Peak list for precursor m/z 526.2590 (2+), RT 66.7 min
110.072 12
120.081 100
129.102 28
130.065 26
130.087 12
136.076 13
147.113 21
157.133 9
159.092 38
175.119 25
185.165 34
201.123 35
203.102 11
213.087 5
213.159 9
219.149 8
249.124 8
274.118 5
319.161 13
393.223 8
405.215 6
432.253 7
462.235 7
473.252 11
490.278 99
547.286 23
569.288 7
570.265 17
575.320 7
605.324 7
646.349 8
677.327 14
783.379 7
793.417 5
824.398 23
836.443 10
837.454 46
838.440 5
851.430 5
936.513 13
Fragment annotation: 120.08 F immonium; 159.09 W immonium; 129.10 y1-H2O; 547.29 y4; 147.11 y1; 130.09 y1-NH3; 646.35 y5; 432.25 y3; 793.42 y6
Top hit: EEFVDWVK
Est. probability: 99%
Modified residues: none
Molecular formula: C50H70N10O15
Precursor error: +1.2 ppm
Explained intensity: 32%
Source protein: GH25986p (knon, Q8MSH2)
Protein positions: 78-85
Precursor neutral mass: 1050.503 Da
Stretches of unproven order: W6-V7

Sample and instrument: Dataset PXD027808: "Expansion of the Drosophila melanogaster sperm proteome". The sample under study is from Drosophila melanogaster. Sample conditions: strain: w1118; material: sperm from seminal vesicles; time: 7 days old; medium: cornmeal medium. Protein digestion was performed with trypsin. The instrument was Q Exactive.